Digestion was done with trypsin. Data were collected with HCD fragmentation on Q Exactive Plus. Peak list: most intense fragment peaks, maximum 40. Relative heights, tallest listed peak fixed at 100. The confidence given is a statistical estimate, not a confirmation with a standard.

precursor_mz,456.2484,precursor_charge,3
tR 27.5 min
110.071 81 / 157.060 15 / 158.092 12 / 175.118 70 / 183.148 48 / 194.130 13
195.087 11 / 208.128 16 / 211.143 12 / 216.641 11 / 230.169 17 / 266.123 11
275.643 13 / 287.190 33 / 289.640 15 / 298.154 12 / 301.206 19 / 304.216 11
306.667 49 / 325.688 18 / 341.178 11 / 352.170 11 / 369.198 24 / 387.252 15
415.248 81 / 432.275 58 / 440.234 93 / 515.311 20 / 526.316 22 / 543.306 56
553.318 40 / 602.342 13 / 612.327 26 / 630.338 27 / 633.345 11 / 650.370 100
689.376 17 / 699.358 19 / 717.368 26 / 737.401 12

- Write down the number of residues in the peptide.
  It has 11 residues.

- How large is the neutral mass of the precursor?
  1365.723 Da, where the mass equals 3 times (m/z − 1.00728).

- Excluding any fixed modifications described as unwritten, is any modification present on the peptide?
  Yes. To be listed: a TMT 6/10/11-plex tag on the N-terminus.

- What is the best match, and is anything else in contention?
  - [TMT6plex]-GQQSSPIAGHR, probability 0.99

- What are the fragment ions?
  650.370 y6+ | 440.234 y4+ | 110.071 H immonium | 415.248 b2+ | 175.118 y1+ | 543.306 b3+ | 183.148 internal PI-CO | 553.318 y5+ | 287.190 b1+ | 630.338 b4+ | 612.327 b4-H2O+ | 717.368 b5+ | 369.198 y3+ | 515.311 a3+ | 699.358 b5-H2O+ | 325.688 y6++ | 689.376 a5+ | 230.169 cleaved tag | 387.252 a2+ | 602.342 a4+ | 211.143 internal PI | 158.092 y1-NH3+ | 737.401 y7+ | 195.087 internal GH | 266.123 internal AGH | 633.345 y6-NH3+ | 352.170 y3-NH3+